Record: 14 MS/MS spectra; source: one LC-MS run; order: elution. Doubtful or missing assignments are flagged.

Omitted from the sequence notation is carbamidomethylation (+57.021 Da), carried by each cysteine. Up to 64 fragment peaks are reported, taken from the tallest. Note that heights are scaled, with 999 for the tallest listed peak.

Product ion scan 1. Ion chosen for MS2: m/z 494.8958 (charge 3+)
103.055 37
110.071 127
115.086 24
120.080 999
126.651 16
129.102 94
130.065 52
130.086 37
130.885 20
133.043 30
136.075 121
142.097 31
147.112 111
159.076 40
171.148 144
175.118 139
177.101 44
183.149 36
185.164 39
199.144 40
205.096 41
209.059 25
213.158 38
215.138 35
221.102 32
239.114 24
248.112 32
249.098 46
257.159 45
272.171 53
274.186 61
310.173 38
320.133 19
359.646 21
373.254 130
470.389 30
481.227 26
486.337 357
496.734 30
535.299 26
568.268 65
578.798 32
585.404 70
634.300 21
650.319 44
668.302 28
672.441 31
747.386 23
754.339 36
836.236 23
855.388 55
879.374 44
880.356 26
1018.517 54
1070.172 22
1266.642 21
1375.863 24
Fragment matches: no ion series assigned
Assignment: no peptide assigned
Observed mass: 1481.666 Da
A peptide near this m/z would explain some peaks: VVQHADCSVLVVR, 3+, precursor 494.60. Ions: y1 175.118, b2 199.144, y2 274.186, y3 373.254, y4 486.337, b5 535.299, y5 585.404, y6 672.441

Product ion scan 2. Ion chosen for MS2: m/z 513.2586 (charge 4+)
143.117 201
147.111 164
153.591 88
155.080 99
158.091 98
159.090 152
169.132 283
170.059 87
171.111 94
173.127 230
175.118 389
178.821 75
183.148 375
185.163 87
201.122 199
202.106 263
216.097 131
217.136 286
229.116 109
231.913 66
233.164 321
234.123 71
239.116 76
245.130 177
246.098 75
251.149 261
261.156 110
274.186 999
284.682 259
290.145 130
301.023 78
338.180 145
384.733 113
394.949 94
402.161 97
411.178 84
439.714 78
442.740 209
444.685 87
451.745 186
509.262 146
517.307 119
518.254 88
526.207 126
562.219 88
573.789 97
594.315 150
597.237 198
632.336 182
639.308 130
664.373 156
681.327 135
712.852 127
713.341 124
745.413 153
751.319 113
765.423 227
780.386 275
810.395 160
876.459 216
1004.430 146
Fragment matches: no ion series assigned
Assignment: unidentified
Observed mass: 2049.005 Da

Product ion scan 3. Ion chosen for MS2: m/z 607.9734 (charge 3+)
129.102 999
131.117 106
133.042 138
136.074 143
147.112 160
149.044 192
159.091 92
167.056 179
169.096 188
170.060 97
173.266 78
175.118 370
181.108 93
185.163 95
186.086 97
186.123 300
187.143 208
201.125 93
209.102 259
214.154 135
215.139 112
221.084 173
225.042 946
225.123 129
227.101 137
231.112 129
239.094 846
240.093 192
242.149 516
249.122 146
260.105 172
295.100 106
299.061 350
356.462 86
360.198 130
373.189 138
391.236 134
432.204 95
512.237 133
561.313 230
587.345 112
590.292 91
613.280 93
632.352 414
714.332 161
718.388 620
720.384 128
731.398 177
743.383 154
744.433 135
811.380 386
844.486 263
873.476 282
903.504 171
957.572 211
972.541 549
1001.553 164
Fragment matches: no ion series assigned
Assignment: no reliable match
Observed mass: 1820.898 Da

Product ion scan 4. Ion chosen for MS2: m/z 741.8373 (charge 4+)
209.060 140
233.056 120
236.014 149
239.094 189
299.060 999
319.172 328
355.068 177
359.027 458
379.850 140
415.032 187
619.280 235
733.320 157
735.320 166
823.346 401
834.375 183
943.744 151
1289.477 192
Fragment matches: no ion series assigned
Assignment: not identified
Observed mass: 2963.320 Da

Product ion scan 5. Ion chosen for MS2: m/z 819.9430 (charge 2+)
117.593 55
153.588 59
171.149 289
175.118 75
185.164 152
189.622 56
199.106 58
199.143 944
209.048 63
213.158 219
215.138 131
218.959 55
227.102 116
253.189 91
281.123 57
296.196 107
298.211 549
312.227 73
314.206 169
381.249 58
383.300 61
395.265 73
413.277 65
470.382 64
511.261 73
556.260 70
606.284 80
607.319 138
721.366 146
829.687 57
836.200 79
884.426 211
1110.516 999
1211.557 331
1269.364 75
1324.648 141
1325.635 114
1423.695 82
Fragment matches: no ion series assigned
Assignment: no reliable match
Observed mass: 1637.871 Da

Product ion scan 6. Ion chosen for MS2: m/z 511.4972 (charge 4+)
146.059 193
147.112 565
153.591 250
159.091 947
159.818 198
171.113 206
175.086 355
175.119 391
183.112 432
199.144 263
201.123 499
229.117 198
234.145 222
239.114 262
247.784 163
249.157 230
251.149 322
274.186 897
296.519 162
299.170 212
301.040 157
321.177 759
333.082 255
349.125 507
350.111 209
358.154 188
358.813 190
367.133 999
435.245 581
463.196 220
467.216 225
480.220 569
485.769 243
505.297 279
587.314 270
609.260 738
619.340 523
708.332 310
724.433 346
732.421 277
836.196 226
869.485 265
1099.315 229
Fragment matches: no ion series assigned
Assignment: no confident match
Observed mass: 2041.960 Da

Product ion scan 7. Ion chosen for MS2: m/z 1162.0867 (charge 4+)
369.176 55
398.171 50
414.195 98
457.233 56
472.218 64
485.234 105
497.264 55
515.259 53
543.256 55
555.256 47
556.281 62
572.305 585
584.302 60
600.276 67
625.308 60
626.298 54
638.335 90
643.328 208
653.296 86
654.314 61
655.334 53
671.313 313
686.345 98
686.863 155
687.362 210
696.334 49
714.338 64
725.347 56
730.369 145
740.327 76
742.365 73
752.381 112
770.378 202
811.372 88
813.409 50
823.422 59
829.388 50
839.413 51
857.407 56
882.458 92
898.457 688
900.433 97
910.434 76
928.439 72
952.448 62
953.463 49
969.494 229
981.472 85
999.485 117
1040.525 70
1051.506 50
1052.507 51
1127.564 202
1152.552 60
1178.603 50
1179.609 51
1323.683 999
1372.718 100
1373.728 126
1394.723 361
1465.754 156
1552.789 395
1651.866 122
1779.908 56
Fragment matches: no ion series assigned
Assignment: not identified
Observed mass: 4644.318 Da

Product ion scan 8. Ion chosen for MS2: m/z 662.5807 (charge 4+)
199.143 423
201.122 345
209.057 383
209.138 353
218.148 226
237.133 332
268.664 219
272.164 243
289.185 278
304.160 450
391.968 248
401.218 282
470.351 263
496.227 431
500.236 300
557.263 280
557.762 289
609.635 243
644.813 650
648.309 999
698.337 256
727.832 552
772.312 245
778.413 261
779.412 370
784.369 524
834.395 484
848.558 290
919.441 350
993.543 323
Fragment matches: y2 218.148, y3 289.185, b8++ 500.236, b9++ 557.263, b23+++ 834.395, y2-NH3 201.122, y3-NH3 272.164, y9-NH3++ 496.227, b11-H2O++ 648.309, b12-NH3++ 698.337, b9++ M+1 557.762
Assignment: RYEALHNDNLSVVGADSQEFLAAK, low, 60%
Observed mass: 2646.294 Da

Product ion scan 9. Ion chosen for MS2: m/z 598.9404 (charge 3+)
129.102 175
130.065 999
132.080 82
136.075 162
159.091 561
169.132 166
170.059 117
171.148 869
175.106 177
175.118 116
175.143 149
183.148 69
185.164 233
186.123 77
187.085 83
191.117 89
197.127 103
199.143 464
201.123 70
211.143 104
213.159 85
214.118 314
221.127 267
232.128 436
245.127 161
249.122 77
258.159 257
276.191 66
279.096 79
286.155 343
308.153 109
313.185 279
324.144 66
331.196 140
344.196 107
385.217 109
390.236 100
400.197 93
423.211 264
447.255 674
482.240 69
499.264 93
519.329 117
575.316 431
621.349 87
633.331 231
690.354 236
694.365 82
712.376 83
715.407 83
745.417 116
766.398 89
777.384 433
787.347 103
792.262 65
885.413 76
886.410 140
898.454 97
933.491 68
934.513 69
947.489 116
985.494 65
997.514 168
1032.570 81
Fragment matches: no ion series assigned
Assignment: no peptide assigned
Observed mass: 1793.799 Da

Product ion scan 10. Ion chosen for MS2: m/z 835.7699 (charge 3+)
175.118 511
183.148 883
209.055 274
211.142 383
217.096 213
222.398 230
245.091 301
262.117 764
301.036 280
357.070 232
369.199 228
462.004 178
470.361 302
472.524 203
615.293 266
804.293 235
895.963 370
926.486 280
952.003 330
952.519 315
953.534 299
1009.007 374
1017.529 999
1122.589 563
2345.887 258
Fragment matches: y1 175.118, y3 369.199, y8 926.486, y17++ 952.003, y18++ 1017.529, y20++ 1122.589, b2 262.117, y18-NH3++ 1009.007, b2-NH3 245.091, int. PI-CO 183.148, int. PI 211.142
Assignment: FNPIMLAMRPHIGTPAFIEGHR, high, 90%
Elemental formula: C114H177N33O27S2
Calculated monoisotopic mass: 2504.2933 Da
Error: -2.2 ppm
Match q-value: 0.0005
From protein: Putative Oxidoreductase, Gfo/Idh/MocA family (NITMOv2_3534, A0A0K2GG66)
Observed mass: 2504.288 Da
Residues the ladder does not order: F1-N2, P3-I4, L6-T14, P15-E19, G20-H21

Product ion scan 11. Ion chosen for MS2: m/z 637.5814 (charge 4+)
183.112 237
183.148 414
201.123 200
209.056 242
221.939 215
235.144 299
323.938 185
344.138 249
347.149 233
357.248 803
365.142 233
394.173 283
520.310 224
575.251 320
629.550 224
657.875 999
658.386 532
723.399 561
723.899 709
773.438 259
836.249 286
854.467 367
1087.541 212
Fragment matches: no ion series assigned
Assignment: no peptide assigned
Observed mass: 2546.296 Da

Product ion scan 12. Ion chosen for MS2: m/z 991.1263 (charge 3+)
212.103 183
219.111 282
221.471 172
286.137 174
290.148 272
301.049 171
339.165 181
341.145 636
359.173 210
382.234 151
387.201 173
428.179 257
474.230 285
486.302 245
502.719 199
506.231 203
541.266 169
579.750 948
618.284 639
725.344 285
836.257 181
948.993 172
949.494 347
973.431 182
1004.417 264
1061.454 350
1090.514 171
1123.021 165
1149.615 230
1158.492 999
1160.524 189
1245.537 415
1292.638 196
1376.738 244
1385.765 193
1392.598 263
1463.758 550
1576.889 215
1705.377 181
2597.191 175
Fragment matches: no ion series assigned
Assignment: no reliable match
Observed mass: 2970.357 Da

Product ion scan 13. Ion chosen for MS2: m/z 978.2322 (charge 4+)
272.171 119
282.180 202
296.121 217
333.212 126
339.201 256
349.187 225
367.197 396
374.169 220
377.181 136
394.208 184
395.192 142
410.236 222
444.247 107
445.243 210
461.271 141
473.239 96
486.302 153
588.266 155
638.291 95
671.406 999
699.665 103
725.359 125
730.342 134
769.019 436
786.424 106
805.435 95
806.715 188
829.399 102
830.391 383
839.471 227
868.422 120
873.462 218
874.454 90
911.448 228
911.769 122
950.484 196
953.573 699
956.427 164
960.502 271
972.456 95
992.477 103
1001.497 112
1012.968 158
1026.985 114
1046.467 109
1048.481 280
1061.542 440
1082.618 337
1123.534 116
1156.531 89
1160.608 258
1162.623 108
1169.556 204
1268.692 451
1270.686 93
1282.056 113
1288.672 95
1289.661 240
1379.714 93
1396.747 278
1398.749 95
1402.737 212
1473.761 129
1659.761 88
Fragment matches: no ion series assigned
Assignment: no peptide assigned
Observed mass: 3908.900 Da

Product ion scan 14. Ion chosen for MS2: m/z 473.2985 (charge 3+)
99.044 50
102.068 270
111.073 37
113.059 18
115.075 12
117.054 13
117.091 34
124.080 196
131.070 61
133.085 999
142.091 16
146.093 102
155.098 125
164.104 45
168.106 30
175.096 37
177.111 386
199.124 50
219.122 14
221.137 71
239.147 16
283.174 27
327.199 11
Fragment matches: no ion series assigned
Assignment: unidentified
Observed mass: 1416.874 Da

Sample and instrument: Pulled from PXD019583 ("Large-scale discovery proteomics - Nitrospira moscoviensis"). Source species: Nitrospira moscoviensis. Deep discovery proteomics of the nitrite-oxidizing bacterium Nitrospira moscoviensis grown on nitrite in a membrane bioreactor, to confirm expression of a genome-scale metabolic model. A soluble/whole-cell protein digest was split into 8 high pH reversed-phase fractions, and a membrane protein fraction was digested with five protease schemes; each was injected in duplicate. The sample: run type: fraction series; strain: M-1; genome: NZ_CP011801.1; material: cells; medium: NOB mineral salts medium with nitrite; setting: membrane bioreactor, steady state; extract: soluble protein fraction, high pH reversed-phase fractionated; fraction: high pH fraction 8. The protease here was trypsin. Analysis was carried out on Q Exactive.